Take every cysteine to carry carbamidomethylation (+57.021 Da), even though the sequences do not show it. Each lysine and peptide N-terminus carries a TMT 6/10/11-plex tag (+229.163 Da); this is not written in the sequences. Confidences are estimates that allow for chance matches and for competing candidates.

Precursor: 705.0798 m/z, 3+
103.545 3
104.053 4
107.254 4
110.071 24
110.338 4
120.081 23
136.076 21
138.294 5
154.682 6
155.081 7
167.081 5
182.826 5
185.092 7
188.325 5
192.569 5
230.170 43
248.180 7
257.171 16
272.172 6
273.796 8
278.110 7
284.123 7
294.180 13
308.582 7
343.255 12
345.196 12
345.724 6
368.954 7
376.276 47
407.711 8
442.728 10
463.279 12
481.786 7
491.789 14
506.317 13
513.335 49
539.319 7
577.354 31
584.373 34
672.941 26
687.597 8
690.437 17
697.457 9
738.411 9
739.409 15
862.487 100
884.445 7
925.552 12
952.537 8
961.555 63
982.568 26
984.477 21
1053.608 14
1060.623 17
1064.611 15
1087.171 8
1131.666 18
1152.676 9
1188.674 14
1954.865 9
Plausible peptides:
1. IYAIGDVVAGPMLAHK [0.99]
Theoretical neutral mass: 2112.2171 Da; Intensity explained: 67%; Protein: Dihydrolipoyl dehydrogenase (DLD, A0ABI7X6D9); Termini: one end was not made by the enzyme
Peak annotations: imm(M) 104.053, imm(H) 110.071, imm(Y) 136.076, int GP 155.081, tag ion 230.170, y2++ 257.171, b1 343.255, y1 376.276, y6++ 463.279, y7++ 491.789, b2 506.317, y2 513.335, b3 577.354, y3 584.373, b4 690.437, y4 697.457, b6 862.487, y6 925.552, b7 961.555, y7 982.568, y8 1053.608, b8 1060.623, b9 1131.666, y9 1152.676, b10 1188.674

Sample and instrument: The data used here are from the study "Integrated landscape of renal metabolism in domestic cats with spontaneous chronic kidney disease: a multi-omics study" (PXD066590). The sample is from Felis catus. Sample conditions: material: kidney medulla. The enzyme used for digestion was trypsin. Spectra were acquired on Orbitrap Fusion Lumos.